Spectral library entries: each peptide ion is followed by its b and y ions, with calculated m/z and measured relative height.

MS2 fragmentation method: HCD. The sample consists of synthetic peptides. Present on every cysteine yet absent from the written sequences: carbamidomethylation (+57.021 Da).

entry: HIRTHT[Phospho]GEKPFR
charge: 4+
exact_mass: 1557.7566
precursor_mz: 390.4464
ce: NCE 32
moz: [175.12, 210.12, 251.15, 274.17, 322.19, 323.18, 407.25, 419.24, 508.30, 547.34, 645.36, 733.40]
intensity: [25, 29, 6, 1, 32, 11, 2, 100, 3, 5, 3, 2]
label: ["y1", "y3++", "b2", "y4++", "y2", "b5++", "b3", "y3", "b4", "y4", "b5", "y6"]

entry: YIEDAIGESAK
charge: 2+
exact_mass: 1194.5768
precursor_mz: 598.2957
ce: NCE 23
moz: [147.11, 277.15, 305.18, 406.20, 434.22, 460.22, 491.25, 516.76, 521.22, 592.26, 604.33, 675.37, 705.35, 790.39, 919.44, 1032.52]
intensity: [1, 46, 4, 8, 2, 2, 21, 3, 4, 8, 12, 8, 4, 21, 100, 5]
label: ["y1", "b2", "y3", "b3", "y4", "y9++", "y5", "y10++", "b4", "b5", "y6", "y7", "b6", "y8", "y9", "y10"]

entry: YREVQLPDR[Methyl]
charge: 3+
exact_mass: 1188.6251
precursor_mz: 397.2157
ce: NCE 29
moz: [189.13, 201.11, 274.64, 304.16, 320.17, 338.67, 401.21, 449.21, 514.30, 548.28, 676.34, 789.43]
intensity: [38, 15, 2, 11, 3, 4, 100, 15, 17, 33, 53, 3]
label: ["y1", "y3++", "b4++", "y2", "b2", "b5++", "y3", "b3", "y4", "b4", "b5", "b6"]

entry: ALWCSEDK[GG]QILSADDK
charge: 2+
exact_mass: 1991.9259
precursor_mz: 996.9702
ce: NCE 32
moz: [147.11, 185.13, 262.14, 371.21, 377.17, 448.20, 531.24, 535.24, 648.32, 761.40, 811.87, 862.34, 889.46, 904.91, 1131.60, 1246.63, 1345.62, 1375.67, 1462.70, 1622.73]
intensity: [16, 13, 38, 20, 27, 26, 6, 100, 77, 33, 9, 8, 18, 16, 26, 28, 8, 13, 41, 22]
label: ["y1", "b2", "y2", "b3", "y3", "y4", "b4", "y5", "y6", "y7", "y13++", "b7", "y8", "y14++", "y9", "y10", "b10", "y11", "y12", "y13"]

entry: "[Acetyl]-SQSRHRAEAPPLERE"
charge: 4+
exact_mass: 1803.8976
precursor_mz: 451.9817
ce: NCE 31
moz: [304.16, 322.17, 332.17, 355.84, 370.70, 388.20, 433.20, 497.74, 533.26, 546.29, 581.79, 643.34]
intensity: [4, 2, 2, 7, 4, 2, 17, 33, 100, 22, 6, 26]
label: ["y2", "y5++", "b8+++", "b9+++", "y6++", "b10+++", "y3", "b8++", "b9++", "y4", "b10++", "y5"]

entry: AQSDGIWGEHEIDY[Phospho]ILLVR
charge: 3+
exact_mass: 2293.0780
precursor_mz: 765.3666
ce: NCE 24
moz: [175.12, 200.10, 274.19, 287.14, 387.27, 402.16, 500.36, 572.27, 675.84, 768.88, 856.47, 861.92, 918.46, 946.97, 971.50, 1004.48, 1048.00, 1084.58]
intensity: [2, 31, 2, 4, 2, 2, 2, 3, 2, 11, 2, 26, 4, 15, 3, 15, 100, 2]
label: ["y1", "b2", "y2", "b3", "y3", "b4", "y4", "b6", "y10++", "y12++", "y6", "y13++", "y14++", "y15++", "y7", "y16++", "y17++", "y8"]

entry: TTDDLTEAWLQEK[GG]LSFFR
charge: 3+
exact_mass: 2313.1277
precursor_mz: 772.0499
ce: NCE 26
moz: [175.12, 203.10, 318.13, 322.19, 433.16, 469.26, 520.78, 546.24, 556.29, 584.81, 641.35, 647.29, 669.37, 734.39, 769.91, 834.43, 884.95, 911.51, 941.50, 999.01, 1040.55, 1056.52, 1168.61, 1281.69, 1467.77]
intensity: [11, 90, 12, 15, 38, 29, 10, 20, 54, 17, 27, 9, 45, 37, 24, 26, 63, 25, 21, 32, 48, 100, 51, 35, 9]
label: ["y1", "b2", "b3", "y2", "b4", "y3", "y7++", "b5", "y4", "y8++", "y9++", "b6", "y5", "y10++", "y11++", "y12++", "y13++", "y6", "y14++", "y15++", "y7", "y16++", "y8", "y9", "y10"]